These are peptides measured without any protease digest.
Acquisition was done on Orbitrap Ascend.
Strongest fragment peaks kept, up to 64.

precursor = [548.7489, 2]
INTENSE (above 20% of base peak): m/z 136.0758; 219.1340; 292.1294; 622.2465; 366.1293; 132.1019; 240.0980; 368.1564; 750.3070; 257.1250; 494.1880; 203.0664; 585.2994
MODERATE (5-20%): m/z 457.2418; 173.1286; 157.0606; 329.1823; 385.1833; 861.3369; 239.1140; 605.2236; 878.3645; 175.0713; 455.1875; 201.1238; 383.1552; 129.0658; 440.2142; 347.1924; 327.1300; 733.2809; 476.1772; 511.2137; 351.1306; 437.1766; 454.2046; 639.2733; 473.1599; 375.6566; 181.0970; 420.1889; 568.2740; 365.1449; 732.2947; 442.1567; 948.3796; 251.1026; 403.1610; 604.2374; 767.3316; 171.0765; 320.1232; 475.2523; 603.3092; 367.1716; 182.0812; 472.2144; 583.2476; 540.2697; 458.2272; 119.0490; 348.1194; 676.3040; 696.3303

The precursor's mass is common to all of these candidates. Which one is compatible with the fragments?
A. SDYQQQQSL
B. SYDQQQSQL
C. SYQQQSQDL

Choose A, SDYQQQQSL.

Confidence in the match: confident, 99%
Fragment ions: y(1) = 132.1019 | Y immonium = 136.0758 | a(2) = 175.0713 | y(2)-H2O = 201.1238 | b(2) = 203.0664 | y(2) = 219.1340 | int(QQ) = 257.1250 | int(YQ) = 292.1294 | y(3)-H2O = 329.1823 | y(3) = 347.1924 | b(3)-H2O = 348.1194 | b(3) = 366.1293 | int(QQQ) = 385.1833 | int(YQQ) = 420.1889 | y(4)-H2O = 457.2418 | y(4)-NH3 = 458.2272 | int(QQQS) = 472.2144 | y(4) = 475.2523 | b(4)-H2O = 476.1772 | b(4) = 494.1880 | y(5)-H2O = 585.2994 | y(5) = 603.3092 | b(5)-H2O = 604.2374 | b(5)-NH3 = 605.2236 | b(5) = 622.2465 | b(6)-H2O = 732.2947 | b(6)-NH3 = 733.2809 | b(6) = 750.3070 | b(7)-NH3 = 861.3369 | b(7) = 878.3645